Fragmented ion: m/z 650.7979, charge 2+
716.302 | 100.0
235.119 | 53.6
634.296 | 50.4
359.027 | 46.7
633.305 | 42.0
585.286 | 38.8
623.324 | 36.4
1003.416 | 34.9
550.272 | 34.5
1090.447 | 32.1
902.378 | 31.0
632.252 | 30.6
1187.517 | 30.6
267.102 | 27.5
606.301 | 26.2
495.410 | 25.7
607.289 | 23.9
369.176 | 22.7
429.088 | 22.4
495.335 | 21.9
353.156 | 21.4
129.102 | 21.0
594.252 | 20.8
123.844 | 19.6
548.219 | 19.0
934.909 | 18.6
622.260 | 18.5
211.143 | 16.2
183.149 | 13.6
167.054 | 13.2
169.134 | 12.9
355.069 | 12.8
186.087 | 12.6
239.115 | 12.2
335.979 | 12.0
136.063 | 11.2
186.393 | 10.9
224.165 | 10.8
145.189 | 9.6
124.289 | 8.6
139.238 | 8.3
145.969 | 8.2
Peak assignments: 267.102 y2; 716.302 y6; 902.378 y8; 1003.416 y9; 1090.447 y10; 1187.517 y11; 594.252 y11^2; 211.143 b2; 585.286 b6; 183.149 a2; 353.156 internal SHQ
Suggested sequence: LPSTADPSHQTM[Oxidation] [very high]
Modifications: oxidation on M12
Precursor mass error: +3.6 ppm
Explained intensity: 35%
Backbone bonds with an ion: 6 of 11
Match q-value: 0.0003
Organism: Homo sapiens
Precursor neutral mass: 1299.581 Da
Residues whose order the peaks leave open: A5-D6, P7-Q10, T11-M12

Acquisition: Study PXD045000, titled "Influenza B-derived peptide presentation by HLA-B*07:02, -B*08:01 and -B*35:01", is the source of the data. Organism: Homo sapiens. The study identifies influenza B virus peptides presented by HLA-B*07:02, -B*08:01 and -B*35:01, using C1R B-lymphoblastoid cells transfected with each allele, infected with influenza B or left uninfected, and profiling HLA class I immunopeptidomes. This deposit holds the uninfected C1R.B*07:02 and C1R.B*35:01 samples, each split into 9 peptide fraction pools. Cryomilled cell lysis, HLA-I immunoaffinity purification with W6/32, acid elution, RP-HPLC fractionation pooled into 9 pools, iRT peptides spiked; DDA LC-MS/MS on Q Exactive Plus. Conditions of this sample: strain: C1R.B*35:01; material: B-lymphoblastoid cells; genotype: transfected with HLA-B*35:01; treatment: uninfected; extract: HLA class I peptides immunopurified with W6/32 antibody; fraction: pool 8. A protease was not used on the sample before the peptides were measured.